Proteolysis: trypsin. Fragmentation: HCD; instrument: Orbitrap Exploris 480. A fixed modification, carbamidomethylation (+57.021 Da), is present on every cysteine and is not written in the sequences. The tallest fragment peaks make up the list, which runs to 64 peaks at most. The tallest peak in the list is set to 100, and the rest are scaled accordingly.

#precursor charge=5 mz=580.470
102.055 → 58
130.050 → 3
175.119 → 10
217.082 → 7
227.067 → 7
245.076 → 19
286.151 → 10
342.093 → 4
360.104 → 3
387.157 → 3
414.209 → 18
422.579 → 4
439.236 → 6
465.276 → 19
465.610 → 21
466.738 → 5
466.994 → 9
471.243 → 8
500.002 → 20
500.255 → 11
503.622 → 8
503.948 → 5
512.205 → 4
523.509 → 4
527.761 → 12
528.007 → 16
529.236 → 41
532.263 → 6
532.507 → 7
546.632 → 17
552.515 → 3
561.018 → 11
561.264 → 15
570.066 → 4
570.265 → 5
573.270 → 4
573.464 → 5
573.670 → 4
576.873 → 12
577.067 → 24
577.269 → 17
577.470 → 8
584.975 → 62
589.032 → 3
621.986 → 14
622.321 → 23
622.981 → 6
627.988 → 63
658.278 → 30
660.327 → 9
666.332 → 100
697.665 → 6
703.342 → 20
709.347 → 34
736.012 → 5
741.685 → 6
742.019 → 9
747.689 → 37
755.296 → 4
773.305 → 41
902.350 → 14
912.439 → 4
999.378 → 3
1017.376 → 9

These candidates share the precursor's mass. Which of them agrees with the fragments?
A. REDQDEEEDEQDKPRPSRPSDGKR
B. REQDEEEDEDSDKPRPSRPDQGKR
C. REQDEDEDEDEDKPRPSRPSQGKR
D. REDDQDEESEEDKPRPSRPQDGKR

REQDEDEDEDEDKPRPSRPSQGKR, choice C.

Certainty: 99%
Peak annotations: imm(E) (102.055), y1 (175.119), int DE-28 (217.082), int DE-18 (227.067), int DE (245.076), b2 (286.151), int DED-18 (342.093), int DED (360.104), b6^2 (387.157), b3 (414.209), y11^3 (422.579), y12^3 (465.276), y12^3 13C (465.610), y13^3 (503.622), b4-17 (512.205), b4 (529.236), y14^3 (546.632), parent-18^5 (576.873), parent-17^5 (577.067), parent-17^5 13C (577.269), parent-17^5 13C2 (577.470), y15^3 (584.975), y16^3 (627.988), b5 (658.278), y17^3 (666.332), y18^3 (709.347), y19^3 (747.689), b6-18 (755.296), b6 (773.305), b7 (902.350), b8 (1017.376)